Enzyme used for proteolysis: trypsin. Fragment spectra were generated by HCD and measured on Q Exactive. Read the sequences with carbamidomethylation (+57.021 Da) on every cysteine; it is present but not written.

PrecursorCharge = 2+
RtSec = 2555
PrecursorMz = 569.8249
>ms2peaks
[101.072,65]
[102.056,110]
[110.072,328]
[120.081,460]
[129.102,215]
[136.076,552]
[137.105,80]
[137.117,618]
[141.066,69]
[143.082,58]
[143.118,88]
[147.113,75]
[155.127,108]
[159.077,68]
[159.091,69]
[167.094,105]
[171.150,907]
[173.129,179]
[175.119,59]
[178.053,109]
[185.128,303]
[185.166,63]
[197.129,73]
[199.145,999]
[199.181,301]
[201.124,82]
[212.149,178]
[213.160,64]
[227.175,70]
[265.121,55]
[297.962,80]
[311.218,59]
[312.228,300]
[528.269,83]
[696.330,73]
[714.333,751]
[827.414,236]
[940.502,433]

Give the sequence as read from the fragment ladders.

A precursor at m/z 569.8249 with charge 2+ means a neutral mass of 1137.635 Da.

y series read C-terminus first; origin at water plus a proton (19.018):
y1 155.127: +136.109 = K(+8.01)
y2 212.149: +57.022 = G
y3 311.218: +99.069 = V
y5 528.269: +217.051 = tentatively C(+57.02) + G, order unknown
y? 714.333: +186.064 = tentatively W, or A + D, or E + G, order unknown
y? 827.414: +113.081 = L/I
y? 940.502: +113.088 = L/I
Remaining mass between the last y ion and MH+: 198.14 = perhaps V + V

b series, N-terminal residue first, counted from a proton (1.007):
b2 199.145: +198.138 = perhaps V + V
b3 312.228: +113.083 = L/I

Combined: [gap 198.138]LL[gap 186.064][gap 217.051]VGK(+8). These steps give only the mass of each gap. Mass does not tell L from I, so L stands for either.

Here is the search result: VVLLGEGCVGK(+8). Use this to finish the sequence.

198.138 Da is VV, whose residues add up to 198.137.
186.064 Da is GE, whose residues add up to 186.064.
217.051 Da is GC(cam), whose residues add up to 217.052.
Calculated mass 1137.631 Da; observed 1137.635 Da.

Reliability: almost certain
Labelled peaks: E immonium at 102.056; y1-H2O at 137.117; y1 at 155.127; a2 at 171.150; internal VL-CO at 185.166; b2 at 199.145; internal LL-CO at 199.181; y2 at 212.149; internal VL at 213.160; internal LL at 227.175; y3 at 311.218; b3 at 312.228; y5 at 528.269; y7 at 714.333; y8 at 827.414; y9 at 940.502